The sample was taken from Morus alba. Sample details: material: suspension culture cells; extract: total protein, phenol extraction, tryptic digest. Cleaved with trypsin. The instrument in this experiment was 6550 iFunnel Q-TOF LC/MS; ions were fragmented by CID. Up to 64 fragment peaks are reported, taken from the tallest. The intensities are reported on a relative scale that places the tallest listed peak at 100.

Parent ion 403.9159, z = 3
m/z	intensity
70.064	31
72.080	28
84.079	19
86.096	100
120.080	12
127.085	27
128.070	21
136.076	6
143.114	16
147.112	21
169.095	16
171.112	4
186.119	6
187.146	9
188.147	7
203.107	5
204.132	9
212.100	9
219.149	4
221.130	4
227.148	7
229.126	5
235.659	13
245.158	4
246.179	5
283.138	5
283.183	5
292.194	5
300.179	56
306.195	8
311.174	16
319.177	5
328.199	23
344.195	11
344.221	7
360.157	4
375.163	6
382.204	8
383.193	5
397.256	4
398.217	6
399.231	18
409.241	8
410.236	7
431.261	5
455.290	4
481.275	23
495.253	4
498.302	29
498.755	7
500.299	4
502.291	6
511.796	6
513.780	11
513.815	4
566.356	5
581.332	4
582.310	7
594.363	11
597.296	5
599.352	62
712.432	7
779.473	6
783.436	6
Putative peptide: AVGK[Carbamyl]VLPALNGK, highly likely; or [Carbamyl]-AVGKVLPALNGK, less likely
The peaks do not settle the modification site.
PTMs: carbamylation on K4; Molecular formula: C54H96N16O15; Monoisotopic mass: 1208.7241 Da; Precursor mass error: +1.5 ppm; Explained intensity: 60%; Residues the ladder does not order: A1-V2, G3-K4, L9-N10
Annotated peaks (best match): immonium P = 70.064, immonium V = 72.080, immonium K-NH3 = 84.079, immonium L/I = 86.096, y1 = 147.112, int(PA) = 169.095, b2 = 171.112, y2 = 204.132, int(GK[Carbamyl]) = 229.126, y6++ = 300.179, b6++ = 306.195, b4-NH3 = 382.204, b4 = 399.231, y4 = 431.261, b5-NH3 = 481.275, b5 = 498.302, y5 = 502.291, y10-NH3++ = 511.796, y6-NH3 = 582.310, b6-NH3 = 594.363, y6 = 599.352, y7 = 712.432, b8 = 779.473